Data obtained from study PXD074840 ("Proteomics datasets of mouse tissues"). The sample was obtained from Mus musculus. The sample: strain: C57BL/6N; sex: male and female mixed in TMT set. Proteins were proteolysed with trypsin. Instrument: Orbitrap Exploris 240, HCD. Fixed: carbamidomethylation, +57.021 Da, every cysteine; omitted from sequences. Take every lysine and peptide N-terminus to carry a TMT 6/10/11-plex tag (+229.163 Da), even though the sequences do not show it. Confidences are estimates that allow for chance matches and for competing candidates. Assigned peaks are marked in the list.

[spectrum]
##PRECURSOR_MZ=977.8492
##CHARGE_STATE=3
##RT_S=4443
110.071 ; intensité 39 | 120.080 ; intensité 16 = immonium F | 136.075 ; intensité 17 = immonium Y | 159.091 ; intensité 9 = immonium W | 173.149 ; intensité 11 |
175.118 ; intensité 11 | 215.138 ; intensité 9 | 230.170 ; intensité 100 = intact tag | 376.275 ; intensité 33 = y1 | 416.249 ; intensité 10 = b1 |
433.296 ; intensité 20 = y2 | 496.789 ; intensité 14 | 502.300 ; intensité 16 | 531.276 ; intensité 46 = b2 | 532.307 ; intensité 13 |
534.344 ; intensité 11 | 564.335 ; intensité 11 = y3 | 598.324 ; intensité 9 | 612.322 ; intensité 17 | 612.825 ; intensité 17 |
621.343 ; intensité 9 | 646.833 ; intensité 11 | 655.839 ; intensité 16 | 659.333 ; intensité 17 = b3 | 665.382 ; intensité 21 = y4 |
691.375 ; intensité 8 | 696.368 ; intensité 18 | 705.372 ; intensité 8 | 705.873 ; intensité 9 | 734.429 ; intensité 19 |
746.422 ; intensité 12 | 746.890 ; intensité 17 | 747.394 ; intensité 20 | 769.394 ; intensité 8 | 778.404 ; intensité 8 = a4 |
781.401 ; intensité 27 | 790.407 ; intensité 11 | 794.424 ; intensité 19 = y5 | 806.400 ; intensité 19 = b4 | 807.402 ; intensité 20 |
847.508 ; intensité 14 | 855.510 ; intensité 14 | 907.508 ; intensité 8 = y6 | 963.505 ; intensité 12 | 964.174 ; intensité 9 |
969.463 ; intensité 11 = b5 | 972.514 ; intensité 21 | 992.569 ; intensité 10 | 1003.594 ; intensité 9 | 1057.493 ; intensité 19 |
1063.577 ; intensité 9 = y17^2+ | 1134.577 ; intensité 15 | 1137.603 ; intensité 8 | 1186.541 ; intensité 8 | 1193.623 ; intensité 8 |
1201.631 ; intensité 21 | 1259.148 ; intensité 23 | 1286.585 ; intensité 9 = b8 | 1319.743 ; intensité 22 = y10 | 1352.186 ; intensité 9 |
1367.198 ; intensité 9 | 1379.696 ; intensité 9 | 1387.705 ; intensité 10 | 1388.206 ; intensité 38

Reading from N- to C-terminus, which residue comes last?
Residue: lysine (K).

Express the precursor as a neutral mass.
Taking the proton mass 1.00728 off the m/z and then multiplying by 3 gives 2930.526 Da.

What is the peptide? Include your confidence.
WDQFYSETLGRPTTLIETMGK - 0.99

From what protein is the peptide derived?
UDP-glucuronosyltransferase (Ugt2b36, Q3UEP4), residues 233 to 253 (other genes whose proteins hold it: 1).

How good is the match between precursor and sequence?
The expected m/z is 977.8491, making the error +0.1 ppm.

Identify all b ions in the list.
b1, b2, b3, b4, b5 and b8.

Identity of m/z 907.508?
The peak at m/z 907.508 is y6: the last 6 residues (IETMGK), charge 1+.